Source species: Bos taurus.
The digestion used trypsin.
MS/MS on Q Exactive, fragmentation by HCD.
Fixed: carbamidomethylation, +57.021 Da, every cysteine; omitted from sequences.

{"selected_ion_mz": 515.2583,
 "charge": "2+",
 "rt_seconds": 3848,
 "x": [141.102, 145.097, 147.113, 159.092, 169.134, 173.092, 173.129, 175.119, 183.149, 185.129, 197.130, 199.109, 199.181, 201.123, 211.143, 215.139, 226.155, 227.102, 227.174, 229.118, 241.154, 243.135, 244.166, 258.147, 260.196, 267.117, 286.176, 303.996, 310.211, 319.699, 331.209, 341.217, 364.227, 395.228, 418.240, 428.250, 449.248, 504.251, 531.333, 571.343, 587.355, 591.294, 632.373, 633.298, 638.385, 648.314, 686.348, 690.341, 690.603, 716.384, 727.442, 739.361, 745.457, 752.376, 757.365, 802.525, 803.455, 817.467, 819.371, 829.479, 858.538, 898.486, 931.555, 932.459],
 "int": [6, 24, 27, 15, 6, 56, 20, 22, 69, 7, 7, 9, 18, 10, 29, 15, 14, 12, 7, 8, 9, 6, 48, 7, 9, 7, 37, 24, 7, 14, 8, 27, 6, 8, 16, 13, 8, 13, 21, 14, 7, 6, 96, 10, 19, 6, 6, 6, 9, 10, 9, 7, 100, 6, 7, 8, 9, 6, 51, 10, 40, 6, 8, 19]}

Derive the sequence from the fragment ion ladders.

Since the precursor at m/z 515.2583 has charge 2+, its neutral mass is 1028.502 Da.

y ions read from the C-terminal end; the starting point is water plus a proton (19.018):
y1 147.113: +128.095 = K
y2 244.166: +97.053 = P
y4 504.251: +260.085 = possibly E + M
y5 633.298: +129.047 = E
y6 819.371: +186.073 = W
y7 932.459: +113.088 = L/I
What remains between the final y ion and the whole peptide (MH+)? 97.05 = P

From these steps alone: PLWE<gap 260.085>PK. Read L as L or I.

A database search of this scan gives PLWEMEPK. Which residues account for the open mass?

The gap of 260.085 is ME, calculated 260.083.
The whole peptide comes to 1028.500 Da, against 1028.502 measured.

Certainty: 0.99
Peak identities:
147.11 → y1
244.17 → y2
504.25 → y4
633.30 → y5
819.37 → y6
932.46 → y7
211.14 → b2
226.16 → y2-H2O
183.15 → a2
159.09 → imm. W